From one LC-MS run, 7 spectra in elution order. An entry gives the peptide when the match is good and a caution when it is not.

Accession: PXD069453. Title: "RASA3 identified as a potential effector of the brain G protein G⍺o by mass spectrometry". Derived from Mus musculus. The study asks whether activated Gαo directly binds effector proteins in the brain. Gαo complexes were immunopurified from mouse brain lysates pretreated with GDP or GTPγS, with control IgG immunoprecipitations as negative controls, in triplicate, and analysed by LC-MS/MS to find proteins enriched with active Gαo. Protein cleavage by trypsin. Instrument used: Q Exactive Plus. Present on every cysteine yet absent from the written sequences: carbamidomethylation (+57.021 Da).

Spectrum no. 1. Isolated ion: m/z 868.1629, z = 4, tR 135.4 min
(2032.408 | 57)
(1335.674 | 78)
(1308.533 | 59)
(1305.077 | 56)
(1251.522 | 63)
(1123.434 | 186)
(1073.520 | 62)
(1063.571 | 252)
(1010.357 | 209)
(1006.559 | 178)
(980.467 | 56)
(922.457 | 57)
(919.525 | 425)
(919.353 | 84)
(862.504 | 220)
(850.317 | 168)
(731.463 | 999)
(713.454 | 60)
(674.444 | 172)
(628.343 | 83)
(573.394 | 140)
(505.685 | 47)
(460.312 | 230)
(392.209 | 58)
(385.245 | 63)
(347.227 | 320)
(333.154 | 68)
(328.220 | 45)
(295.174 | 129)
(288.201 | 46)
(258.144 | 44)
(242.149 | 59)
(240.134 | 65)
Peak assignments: b2-H2O 240.13, internal LQ 242.15, b2 258.14, internal TLL 328.22, internal QGF 333.15, y3 347.23, internal GTLL 385.25, y4 460.31, b8++ 505.69, y5 573.39, y6 674.44, y7-H2O 713.45, y7 731.46, b7 850.32, y8 862.50, y9 919.53, y10 1006.56, b8 1010.36, y11 1063.57, b9 1123.43, b11 1308.53, y15 1335.67
Leading candidate: KESE(me)SCDCLQGFQLTHSLGGGTGSGMGTLLISK - 50%; alternatively KESESCD(me)CLQGFQLTHSLGGGTGSGMGTLLISK - 25%
Neutral mass: 3468.622 Da

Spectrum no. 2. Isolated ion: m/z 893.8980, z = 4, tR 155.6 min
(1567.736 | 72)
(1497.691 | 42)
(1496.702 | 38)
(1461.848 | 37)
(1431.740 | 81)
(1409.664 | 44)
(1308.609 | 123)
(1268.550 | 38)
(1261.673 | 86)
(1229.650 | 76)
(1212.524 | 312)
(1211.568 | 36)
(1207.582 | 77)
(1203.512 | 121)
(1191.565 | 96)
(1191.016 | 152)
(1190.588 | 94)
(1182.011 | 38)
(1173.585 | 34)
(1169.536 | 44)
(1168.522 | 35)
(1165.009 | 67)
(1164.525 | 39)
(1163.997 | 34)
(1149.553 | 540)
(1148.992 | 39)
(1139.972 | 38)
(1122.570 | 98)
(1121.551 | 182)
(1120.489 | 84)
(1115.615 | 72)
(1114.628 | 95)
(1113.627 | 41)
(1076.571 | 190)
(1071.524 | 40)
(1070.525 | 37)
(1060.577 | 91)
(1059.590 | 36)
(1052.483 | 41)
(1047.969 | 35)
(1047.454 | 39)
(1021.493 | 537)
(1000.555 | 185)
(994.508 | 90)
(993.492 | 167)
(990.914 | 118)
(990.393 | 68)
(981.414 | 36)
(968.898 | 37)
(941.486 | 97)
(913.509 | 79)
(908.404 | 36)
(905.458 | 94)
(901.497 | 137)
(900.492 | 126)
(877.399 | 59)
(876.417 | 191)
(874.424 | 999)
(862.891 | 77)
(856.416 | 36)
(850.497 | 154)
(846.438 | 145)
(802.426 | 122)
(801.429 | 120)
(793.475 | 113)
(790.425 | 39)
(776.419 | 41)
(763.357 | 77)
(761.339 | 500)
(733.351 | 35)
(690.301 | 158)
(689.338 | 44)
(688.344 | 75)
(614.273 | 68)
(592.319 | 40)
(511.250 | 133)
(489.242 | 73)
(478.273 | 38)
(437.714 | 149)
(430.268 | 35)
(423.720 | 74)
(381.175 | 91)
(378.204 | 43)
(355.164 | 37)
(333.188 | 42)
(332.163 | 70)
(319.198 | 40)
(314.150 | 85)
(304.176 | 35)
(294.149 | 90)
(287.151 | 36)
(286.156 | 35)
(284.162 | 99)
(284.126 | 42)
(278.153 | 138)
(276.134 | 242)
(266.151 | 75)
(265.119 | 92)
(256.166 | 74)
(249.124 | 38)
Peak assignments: internal TF 249.12, internal FQ 276.13, y2 278.15, b2-NH3 287.15, b2 304.18, internal PSF-H2O 314.15, internal PSF 332.16, b6++ 381.18, b7++ 437.71, y4 478.27, b8++ 511.25, y5 592.32, y12++ 689.34, b5 690.30, a6 733.35, b6 761.34, b7-H2O 856.42, b7 874.42, y8 941.49, y17-H2O++ 981.41, y17++ 990.39, a8 993.49, b8 1021.49, y9 1070.53, y9 isotope 1071.52, y19++ 1120.49, a9 1121.55, b9 1149.55, y20++ 1164.00, y21-H2O++ 1203.51, y10 1207.58, y21++ 1212.52
Leading candidate: FRCPEALFQPSFLGMESCGIHETTFNSIMK + a calcium ion in place of two protons (+37.947 Da) (site open) - 90%
Neutral mass: 3571.563 Da

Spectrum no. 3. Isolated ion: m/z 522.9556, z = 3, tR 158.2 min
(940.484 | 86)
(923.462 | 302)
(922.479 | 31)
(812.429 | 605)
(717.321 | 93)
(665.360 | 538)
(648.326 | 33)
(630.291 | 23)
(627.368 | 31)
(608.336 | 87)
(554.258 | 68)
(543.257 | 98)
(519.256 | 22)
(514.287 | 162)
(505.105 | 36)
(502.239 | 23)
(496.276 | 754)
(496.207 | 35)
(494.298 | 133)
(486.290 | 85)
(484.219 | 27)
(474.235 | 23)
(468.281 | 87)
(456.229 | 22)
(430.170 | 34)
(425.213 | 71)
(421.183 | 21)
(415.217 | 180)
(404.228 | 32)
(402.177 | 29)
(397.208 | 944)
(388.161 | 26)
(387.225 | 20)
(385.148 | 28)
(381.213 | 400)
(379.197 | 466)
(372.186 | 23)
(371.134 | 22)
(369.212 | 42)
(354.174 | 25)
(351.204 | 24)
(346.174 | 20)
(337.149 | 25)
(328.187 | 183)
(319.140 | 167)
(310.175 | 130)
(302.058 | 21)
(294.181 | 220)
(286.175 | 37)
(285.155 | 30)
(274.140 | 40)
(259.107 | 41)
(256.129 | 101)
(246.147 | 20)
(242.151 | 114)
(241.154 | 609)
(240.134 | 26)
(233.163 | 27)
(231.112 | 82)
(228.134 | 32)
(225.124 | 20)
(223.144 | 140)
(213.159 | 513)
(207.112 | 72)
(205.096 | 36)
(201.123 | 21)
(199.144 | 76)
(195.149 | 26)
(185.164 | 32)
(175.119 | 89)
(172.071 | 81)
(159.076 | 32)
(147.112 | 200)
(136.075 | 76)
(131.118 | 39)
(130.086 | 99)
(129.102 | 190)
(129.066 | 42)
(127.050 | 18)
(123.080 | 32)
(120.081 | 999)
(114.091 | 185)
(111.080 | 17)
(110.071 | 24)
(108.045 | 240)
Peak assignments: a1 114.09, imm F 120.08, y1-H2O 129.10, y1-NH3 130.09, y1 147.11, internal GN 172.07, internal IS 201.12, internal FG 205.10, a2 213.16, b2-H2O 223.14, internal NI 228.13, b2 241.15, internal LQ 242.15, internal VSS-H2O 256.13, internal VSS 274.14, internal GNI 285.16, y2 294.18, b3-H2O 310.18, internal FGN 319.14, b3 328.19, internal GNIS 372.19, y3 381.21, a4 387.23, b4-H2O 397.21, b4 415.22, a5 486.29, y4 494.30, b5-H2O 496.28, b5 514.29, y5 608.34, b6 627.37, y6-NH3 648.33, y6 665.36, y7 812.43, y8-H2O 922.48, y8-NH3 923.46, y8 940.48
Leading candidate: (ac)-VVSSVLQFGNISFK - 90%
PTMs: acetylation on the N-terminus; Share of listed intensity explained: 77%; Species: Mus musculus; Neutral mass: 1565.845 Da; Order not shown by the fragments: V1-V2

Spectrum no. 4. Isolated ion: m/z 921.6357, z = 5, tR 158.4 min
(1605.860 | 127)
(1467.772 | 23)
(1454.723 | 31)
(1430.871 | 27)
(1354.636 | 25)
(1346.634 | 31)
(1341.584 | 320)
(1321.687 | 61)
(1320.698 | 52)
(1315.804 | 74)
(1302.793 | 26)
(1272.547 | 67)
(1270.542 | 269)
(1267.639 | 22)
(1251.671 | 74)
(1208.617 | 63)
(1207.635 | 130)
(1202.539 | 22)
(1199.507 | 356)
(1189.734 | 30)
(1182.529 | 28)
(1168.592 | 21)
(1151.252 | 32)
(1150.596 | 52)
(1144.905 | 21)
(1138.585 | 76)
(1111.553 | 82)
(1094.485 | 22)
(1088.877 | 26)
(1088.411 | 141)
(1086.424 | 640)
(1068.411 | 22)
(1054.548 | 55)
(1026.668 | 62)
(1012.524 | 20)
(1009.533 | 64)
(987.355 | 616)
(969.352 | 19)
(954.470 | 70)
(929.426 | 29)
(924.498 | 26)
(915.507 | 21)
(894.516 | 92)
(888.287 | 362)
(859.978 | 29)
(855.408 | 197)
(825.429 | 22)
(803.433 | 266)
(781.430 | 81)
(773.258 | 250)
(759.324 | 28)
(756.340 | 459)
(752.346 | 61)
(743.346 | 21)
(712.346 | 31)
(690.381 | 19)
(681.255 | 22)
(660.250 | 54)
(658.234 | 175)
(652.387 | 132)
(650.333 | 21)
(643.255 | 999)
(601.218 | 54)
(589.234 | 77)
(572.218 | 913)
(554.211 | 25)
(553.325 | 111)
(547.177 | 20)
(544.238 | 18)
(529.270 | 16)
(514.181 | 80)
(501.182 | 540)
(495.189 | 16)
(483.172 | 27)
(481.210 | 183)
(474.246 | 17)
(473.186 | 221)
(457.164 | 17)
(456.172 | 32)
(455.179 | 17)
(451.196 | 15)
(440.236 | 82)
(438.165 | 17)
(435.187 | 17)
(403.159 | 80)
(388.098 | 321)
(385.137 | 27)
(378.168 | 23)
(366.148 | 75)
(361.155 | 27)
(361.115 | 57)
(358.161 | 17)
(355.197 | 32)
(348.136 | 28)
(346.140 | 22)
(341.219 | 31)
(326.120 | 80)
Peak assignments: b3-H2O 348.14, b3 366.15, y3 440.24, b4 495.19, y4 553.33, y5 652.39, b6 681.26, y11++ 690.38, y6 781.43, y13++ 803.43, y14++ 859.98, y7 894.52, y15-NH3++ 915.51, y8 1009.53, y24+++ 1012.52, y17++ 1054.55, y18++ 1111.55, y9 1138.59, y27+++ 1150.60, b19-H2O++ 1182.53, y10 1251.67, y32+++ 1346.63, y13 1605.86
Leading candidate: MFSEADACELWIDEKEQWLNNM(ox)QIPEKLEDLEVIQHR with an M+1 precursor - 40%; alternatively MFSEADACELWIDEKEQWLN(deam)NM(ox)QIPEKLEDLEVIQHR - 30%; alternatively MFSEADACELWIDEKEQWLNNM(ox)Q(deam)IPEKLEDLEVIQHR - 5%; alternatively MFSEADACELWIDEKEQ(deam)WLNNM(ox)QIPEKLEDLEVIQHR - 5%
Species: Mus musculus; Neutral mass: 4603.142 Da (M+1 peak)

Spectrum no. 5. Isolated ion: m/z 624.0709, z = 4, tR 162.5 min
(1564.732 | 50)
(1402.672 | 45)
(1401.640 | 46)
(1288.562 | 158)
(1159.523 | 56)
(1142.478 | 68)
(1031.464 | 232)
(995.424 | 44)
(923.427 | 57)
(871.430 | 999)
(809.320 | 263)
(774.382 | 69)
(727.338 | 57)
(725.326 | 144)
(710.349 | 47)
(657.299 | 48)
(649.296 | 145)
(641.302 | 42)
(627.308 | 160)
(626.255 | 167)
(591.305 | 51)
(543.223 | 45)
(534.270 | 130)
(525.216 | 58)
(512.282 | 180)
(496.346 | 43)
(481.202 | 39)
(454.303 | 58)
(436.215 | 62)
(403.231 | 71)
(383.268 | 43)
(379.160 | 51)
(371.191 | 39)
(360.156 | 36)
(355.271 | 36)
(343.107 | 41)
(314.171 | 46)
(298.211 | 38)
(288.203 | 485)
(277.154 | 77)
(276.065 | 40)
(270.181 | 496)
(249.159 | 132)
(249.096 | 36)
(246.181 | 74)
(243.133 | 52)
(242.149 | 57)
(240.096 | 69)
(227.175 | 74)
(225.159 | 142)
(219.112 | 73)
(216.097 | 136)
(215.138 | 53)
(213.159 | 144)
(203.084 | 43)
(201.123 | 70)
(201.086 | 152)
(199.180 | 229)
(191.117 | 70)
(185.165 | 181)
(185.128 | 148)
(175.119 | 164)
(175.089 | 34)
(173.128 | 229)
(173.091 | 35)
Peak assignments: y2 246.18, b3 270.18, internal LIA 298.21, a4 355.27, internal PFD 360.16, internal LQ(deam)Q 371.19, internal SQY 379.16, b4 383.27, y7++ 436.22, internal DEHV 481.20, b5 496.35, y4 512.28, internal PFDEH 626.26, y5 627.31, internal PFDEHV 725.33, y6 774.38, y7 871.43, y8 1031.46, y9-NH3 1142.48, y9 1159.52, y10 1288.56, y11 1401.64, y12 1564.73
Leading candidate: GLVLIAFSQYLQ(deam)QCPFDEHVK - 65%; alternatively GLVLIAFSQYLQQCPFDEHVK with an M+1 precursor - 30%
Species: Bos taurus; Neutral mass: 2492.254 Da

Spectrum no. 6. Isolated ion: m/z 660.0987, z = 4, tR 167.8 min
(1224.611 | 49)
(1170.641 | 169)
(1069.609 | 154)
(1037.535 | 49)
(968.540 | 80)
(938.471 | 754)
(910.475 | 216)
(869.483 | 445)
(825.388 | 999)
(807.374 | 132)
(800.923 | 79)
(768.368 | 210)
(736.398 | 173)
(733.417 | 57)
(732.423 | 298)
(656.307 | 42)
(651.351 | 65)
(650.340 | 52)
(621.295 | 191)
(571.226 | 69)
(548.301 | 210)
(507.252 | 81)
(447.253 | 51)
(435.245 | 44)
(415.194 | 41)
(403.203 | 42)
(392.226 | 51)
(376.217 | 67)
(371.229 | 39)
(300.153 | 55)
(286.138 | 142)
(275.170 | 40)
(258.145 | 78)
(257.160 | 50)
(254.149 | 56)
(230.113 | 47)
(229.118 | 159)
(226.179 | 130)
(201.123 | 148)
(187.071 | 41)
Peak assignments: internal EG 187.07, internal TV 201.12, internal VE 229.12, internal TQ 230.11, y2-H2O 257.16, y2-NH3 258.15, y2 275.17, internal VEG 286.14, internal EGL 300.15, y3 376.22, b3 392.23, internal GLMT 403.20, y8++ 435.25, y4 447.25, b4 507.25, y5 548.30, b5 621.30, y12++ 651.35, y7 732.42, y14++ 736.40, b6 768.37, y15++ 800.92, b7-H2O 807.37, b7 825.39, y8 869.48, a8 910.48, b8 938.47, y9 968.54, b9 1037.54, y10 1069.61, y11 1170.64
Leading candidate: (ac)-VIHDNFGIVEGLMTTVHAITATQK - 90%
PTMs: acetylation on the N-terminus; Share of listed intensity explained: 91%; Neutral mass: 2636.366 Da; Order not shown by the fragments: V1-H3, G11-L12, A18-I19, Q23-K24

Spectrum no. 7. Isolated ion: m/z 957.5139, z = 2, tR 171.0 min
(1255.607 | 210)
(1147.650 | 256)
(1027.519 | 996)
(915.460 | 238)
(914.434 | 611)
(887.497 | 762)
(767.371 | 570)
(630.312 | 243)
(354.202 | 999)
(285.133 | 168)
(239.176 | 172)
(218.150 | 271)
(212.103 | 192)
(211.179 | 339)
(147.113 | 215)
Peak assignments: y1 147.11, a2 211.18, y2 218.15, b2 239.18, internal HF 285.13, b3 354.20, b5 630.31, b6 767.37, y8 887.50, b7 914.43, b8 1027.52, y10 1147.65, b10 1255.61
Leading candidate: (+26)-VLDFEHFLPMLQTVAK - 90%
PTMs: an acetaldehyde adduct on the N-terminus; Share of listed intensity explained: 93%; Species: Mus musculus; Neutral mass: 1913.013 Da; Order not shown by the fragments: V1-L2, F4-E5, P9-M10, L11-V14